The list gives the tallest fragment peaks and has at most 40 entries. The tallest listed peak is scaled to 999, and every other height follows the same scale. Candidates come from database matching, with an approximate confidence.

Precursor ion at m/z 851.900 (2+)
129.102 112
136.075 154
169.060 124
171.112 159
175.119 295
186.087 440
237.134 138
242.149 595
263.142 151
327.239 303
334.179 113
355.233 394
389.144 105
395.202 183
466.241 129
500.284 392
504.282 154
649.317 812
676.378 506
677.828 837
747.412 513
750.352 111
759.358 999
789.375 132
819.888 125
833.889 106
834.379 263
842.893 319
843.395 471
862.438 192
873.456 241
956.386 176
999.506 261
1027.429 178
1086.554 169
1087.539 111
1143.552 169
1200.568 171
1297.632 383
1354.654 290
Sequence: GQYGPGGSHDAPLAGYR (99%)
Mods: none
Calculated monoisotopic mass: 1701.7859 Da
Share of listed intensity explained: 73%
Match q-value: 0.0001
Precursor neutral mass: 1701.785 Da
Order taken from the database: G1-Q2, G7-S8, P12-L13, G15-Y16
Assignments:
| m/z | ion |
|---|---|
| 136.075 | imm(Y) |
| 169.060 | b2-NH3 |
| 175.119 | y1 |
| 186.087 | b2 |
| 242.149 | int(LAG) |
| 389.144 | b4-NH3 |
| 395.202 | y3 |
| 466.241 | y4 |
| 649.317 | y13++ |
| 676.378 | y6 |
| 677.828 | y14++ |
| 747.412 | y7 |
| 750.352 | y15-H2O++ |
| 759.358 | y15++ |
| 842.893 | precursor-H2O++ |
| 843.395 | precursor-NH3++ |
| 862.438 | y8 |
| 956.386 | b10 |
| 999.506 | y9 |
| 1027.429 | b11 |
| 1143.552 | y11 |
| 1200.568 | y12 |
| 1297.632 | y13 |
| 1354.654 | y14 |

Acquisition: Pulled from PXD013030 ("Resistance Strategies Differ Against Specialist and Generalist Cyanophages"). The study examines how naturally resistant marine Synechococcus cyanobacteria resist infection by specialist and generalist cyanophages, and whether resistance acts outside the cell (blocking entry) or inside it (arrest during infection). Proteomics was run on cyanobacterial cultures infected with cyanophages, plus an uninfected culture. Recorded for this sample: organism: Synechococcus; treatment: cyanophage infection. Digested with trypsin. Fragmentation was carried out by HCD, with Q Exactive as the instrument.